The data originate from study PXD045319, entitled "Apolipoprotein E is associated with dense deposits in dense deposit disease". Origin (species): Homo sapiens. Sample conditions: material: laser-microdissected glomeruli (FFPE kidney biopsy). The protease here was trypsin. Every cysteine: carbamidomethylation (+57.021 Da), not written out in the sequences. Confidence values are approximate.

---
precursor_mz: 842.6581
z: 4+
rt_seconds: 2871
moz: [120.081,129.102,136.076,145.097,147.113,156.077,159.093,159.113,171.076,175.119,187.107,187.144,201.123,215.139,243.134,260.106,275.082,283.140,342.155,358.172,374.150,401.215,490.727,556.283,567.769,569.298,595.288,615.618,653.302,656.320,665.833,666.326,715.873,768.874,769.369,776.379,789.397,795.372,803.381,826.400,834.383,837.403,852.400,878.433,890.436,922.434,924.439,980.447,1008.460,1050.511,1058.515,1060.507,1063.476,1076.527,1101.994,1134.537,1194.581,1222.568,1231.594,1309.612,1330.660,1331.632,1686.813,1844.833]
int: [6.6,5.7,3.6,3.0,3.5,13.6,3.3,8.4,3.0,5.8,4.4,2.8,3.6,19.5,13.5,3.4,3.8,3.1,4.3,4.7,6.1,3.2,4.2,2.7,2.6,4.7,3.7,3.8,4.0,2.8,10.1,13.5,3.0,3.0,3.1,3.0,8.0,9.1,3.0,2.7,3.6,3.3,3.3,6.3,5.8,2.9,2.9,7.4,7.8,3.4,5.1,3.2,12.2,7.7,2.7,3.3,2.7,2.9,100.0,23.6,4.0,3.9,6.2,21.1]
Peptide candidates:
1) IEPSSSHVAEGQTLDLNCVVPGQAHAQVTWH - 0.90
Modifications: only the fixed ones | Elemental formula: C145H223N43O48S | Precursor error: -0.5 ppm | Matched intensity: 51% | Bonds covered: 12 of 30 | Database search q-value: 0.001 | Source protein: Basement membrane-specific heparan sulfate proteoglycan core protein (HSPG2, P98160) | Position in protein: 2156-2186 | Protein's organism: Homo sapiens | Measured neutral mass: 3366.603 Da | Termini: one end was not made by the enzyme
Identified fragments: 156.077 (y1), 342.155 (y2), 878.433 (y7), 1134.537 (y10), 567.769 (y10²⁺), 1231.594 (y11), 1330.660 (y12), 665.833 (y12²⁺), 795.372 (y14²⁺), 852.400 (y15²⁺), 243.134 (b2), 837.403 (b8), 1222.568 (b12), 776.379 (b15²⁺), 653.302 (y5-NH3), 1060.507 (y9-NH3), 890.436 (b9-H2O), 215.139 (a2), 201.123 (int. VT), 260.106 (int. CV), 275.082 (int. NC), 283.140 (int. PGQ), 374.150 (int. NCV), 159.093 (immonium W)